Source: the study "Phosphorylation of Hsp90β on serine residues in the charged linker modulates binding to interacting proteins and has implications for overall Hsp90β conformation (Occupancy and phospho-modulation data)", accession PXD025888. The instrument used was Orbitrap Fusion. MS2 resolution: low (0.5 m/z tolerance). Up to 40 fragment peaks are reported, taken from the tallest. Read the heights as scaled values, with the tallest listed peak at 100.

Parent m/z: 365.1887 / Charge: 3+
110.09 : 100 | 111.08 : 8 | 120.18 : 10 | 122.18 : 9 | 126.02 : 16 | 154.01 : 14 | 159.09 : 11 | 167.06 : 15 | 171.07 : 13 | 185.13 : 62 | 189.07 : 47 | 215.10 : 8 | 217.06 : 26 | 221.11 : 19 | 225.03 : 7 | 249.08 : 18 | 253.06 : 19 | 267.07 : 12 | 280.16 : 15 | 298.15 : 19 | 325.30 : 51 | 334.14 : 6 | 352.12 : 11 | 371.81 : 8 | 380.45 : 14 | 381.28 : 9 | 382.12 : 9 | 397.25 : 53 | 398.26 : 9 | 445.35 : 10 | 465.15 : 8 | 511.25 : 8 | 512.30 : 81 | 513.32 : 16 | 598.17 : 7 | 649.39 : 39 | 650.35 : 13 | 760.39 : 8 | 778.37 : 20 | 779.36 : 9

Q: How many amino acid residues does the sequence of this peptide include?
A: Residue count: 9.

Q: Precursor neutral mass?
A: Applying (m/z − 1.00728) × 3 yields 1092.544 Da.

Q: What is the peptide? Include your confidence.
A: VSEEHDVLR(+10) (99%)

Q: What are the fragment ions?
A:
- immonium H, 110.09
- a2, 159.09
- y1-H2O, 167.06
- y1, 185.13
- y2-H2O, 280.16
- y2 or b3-H2O, 298.15
- y5(2+), 325.30
- y3, 397.25
- y3 13C, 398.26
- y7-H2O(2+) or b4, 445.35
- y4, 512.30
- y4 13C, 513.32
- y5, 649.39
- y5 13C, 650.35
- y6-H2O, 760.39
- y6, 778.37
- y6 13C, 779.36

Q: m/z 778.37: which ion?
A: m/z 778.37: y6, the last 6 residues (EHDVLR), charge 1+.